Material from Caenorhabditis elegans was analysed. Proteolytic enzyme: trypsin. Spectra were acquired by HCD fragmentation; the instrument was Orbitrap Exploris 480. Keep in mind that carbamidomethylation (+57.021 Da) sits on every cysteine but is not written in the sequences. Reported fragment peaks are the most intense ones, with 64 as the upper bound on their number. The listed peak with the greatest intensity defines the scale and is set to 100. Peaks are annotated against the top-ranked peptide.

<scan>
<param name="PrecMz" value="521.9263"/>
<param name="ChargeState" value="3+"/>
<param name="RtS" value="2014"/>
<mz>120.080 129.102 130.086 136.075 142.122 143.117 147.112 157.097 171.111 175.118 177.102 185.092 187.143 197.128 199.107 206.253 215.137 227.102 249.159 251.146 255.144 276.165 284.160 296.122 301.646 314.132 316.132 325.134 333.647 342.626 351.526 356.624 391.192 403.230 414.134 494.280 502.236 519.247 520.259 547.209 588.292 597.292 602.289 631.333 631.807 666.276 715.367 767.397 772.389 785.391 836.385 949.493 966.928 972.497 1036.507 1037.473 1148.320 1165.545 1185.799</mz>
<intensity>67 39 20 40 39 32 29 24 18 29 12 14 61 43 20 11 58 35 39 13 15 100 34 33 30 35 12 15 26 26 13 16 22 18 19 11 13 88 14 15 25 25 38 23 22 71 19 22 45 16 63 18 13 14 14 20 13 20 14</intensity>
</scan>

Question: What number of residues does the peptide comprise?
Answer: A total of 14 residues.

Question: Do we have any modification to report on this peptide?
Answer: Yes, specifically oxidation on M10.

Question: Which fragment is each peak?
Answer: 143.117 (int(LG-CO)); 157.097 (int(SP-CO)); 171.111 (int(LG)); 175.118 (y1); 185.092 (int(SP)); 187.143 (a2); 197.128 (b2-H2O); 199.107 (int(PE-CO)); 215.137 (b2); 227.102 (int(PE)); 276.165 (y2); 284.160 (b3-H2O); 296.122 (int(SPE-H2O)); 301.646 (y5-CH4SO^2+); 314.132 (int(SPE)); 325.134 (y5-NH3^2+); 333.647 (y5^2+); 391.192 (y3); 519.247 (y4); 597.292 (b6-H2O); 602.289 (y5-CH4SO); 631.807 (y11^2+); 666.276 (y5); 715.367 (y6-CH4SO); 767.397 (b8-H2O); 772.389 (y7-CH4SO); 785.391 (b8); 836.385 (y7); 949.493 (y8); 1036.507 (y9); 1165.545 (y10)

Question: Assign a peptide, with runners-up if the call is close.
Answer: LTSPESLGLM[+15.9949]QDTR (prob. 0.99)

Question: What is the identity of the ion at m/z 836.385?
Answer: m/z 836.385 is identified as y7, representing the last 7 residues (GLMQDTR), charge 1+.

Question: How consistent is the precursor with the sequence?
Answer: By calculation the m/z is 521.9276, which means an error of -2.5 ppm.

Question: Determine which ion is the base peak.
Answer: m/z 276.165 is y2: the last 2 residues (TR), charge 1+.